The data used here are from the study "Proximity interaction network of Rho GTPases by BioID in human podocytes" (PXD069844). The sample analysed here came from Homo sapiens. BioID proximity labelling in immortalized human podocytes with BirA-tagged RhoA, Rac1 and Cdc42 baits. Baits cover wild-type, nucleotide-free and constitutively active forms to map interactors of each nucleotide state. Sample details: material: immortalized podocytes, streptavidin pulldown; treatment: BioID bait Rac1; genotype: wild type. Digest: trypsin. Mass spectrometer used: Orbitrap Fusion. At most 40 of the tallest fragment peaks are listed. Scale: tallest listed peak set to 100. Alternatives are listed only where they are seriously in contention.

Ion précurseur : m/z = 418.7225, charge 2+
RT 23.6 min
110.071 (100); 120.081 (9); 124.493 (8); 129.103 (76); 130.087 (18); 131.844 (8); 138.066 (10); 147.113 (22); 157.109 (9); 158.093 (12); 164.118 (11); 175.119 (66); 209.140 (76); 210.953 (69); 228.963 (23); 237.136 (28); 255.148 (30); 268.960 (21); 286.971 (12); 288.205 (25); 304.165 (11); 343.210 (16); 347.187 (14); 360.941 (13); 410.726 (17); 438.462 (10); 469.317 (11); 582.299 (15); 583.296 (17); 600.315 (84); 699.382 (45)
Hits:
1. HVQEAPR (0.95)
Modified residues: none
Molecular formula: C35H57N13O11
Error: +0.5 ppm
Explained intensity: 56%
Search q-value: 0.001
From protein: Transcription termination factor 1 (TTF1, Q15361)
Protein positions: 450-456
Organism: Homo sapiens
Residues the ladder does not order: Q3-E4, A5-P6
Annotated peaks:
110.071  imm(H)
157.109  y1-H2O
158.093  y1-NH3
175.119  y1
209.140  a2
237.136  b2
255.148  y2-NH3
343.210  y3
347.187  b3-H2O
582.299  y5-H2O
600.315  y5
699.382  y6